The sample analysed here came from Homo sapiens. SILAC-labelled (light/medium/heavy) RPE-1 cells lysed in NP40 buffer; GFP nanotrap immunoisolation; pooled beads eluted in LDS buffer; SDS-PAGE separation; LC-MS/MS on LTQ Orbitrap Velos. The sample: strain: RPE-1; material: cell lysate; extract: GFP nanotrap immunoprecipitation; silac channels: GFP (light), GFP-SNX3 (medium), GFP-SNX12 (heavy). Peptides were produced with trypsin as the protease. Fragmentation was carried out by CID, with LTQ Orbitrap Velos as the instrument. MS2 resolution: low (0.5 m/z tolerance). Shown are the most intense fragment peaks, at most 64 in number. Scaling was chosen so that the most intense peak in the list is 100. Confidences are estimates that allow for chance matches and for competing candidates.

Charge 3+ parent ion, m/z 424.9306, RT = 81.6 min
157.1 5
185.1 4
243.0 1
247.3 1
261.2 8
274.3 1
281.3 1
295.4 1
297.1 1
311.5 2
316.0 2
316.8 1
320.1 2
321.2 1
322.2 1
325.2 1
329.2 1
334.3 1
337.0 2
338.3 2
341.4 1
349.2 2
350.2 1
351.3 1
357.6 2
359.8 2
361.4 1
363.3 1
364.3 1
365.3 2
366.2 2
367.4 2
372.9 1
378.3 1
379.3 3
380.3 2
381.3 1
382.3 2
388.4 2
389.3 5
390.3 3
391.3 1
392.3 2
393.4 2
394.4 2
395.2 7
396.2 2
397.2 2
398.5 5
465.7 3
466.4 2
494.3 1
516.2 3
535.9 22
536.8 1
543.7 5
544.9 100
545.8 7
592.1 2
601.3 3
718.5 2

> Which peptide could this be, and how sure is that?
ALGTLVSHVTLR[Label:13C(6)] (confidence 0.99)

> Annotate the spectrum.
395.2  y3 +TLR[Label:13C(6)]
465.7  y8 2+
516.2  y9 2+ +T
544.9  y10 2+ +G
185.1  b2 +AL
535.9  y10-H2O 2+
157.1  a2
396.2  y3 isotope

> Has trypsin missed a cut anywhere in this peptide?
Missed sites: 0.

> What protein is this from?
Stalled ribosome sensor GCN1 (GCN1, Q92616), residues 915 to 926.